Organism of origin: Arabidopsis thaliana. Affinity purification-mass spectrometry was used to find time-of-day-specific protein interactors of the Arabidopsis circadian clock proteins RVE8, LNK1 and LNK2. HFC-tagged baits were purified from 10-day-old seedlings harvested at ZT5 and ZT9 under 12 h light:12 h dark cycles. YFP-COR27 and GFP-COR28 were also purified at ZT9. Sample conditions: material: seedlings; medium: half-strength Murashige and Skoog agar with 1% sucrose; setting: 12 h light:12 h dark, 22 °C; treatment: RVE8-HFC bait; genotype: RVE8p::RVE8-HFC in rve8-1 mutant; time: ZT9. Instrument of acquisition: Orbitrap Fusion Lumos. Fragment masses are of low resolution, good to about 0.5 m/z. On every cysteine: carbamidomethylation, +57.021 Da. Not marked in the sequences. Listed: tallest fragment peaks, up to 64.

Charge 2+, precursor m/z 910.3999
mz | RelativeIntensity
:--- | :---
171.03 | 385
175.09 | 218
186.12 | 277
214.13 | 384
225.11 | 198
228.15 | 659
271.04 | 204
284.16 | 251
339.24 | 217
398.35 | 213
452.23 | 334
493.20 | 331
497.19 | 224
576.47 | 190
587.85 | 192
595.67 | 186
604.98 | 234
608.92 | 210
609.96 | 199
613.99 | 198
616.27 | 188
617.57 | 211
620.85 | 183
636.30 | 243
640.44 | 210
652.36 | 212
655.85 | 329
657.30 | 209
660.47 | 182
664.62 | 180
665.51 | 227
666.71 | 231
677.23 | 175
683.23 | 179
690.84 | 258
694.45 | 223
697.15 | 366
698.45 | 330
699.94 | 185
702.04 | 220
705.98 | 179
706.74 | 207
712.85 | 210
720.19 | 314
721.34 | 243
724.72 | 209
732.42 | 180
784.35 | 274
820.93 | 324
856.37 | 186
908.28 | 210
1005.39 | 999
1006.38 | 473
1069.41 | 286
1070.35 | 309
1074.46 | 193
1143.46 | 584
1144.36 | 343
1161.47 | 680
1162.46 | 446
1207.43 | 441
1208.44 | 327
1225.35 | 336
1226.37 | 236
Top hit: GLLNVSS(ph)PSTSGM(ox)GSSSR
Confidence: 50%
Other possibilities: GLLNVS(ph)SPSTSGM(ox)GSSSR (confidence 45%)
Protein: Protein REVEILLE 8 (RVE8, Q8RWU3)
Protein's organism: Arabidopsis thaliana
Labelled peaks, taking the likeliest candidate:
b2 171.03
y1 175.09
b3 284.16
b4 398.35
y5 493.20
b5 497.19
y7 697.15
y8 784.35
y11 1069.41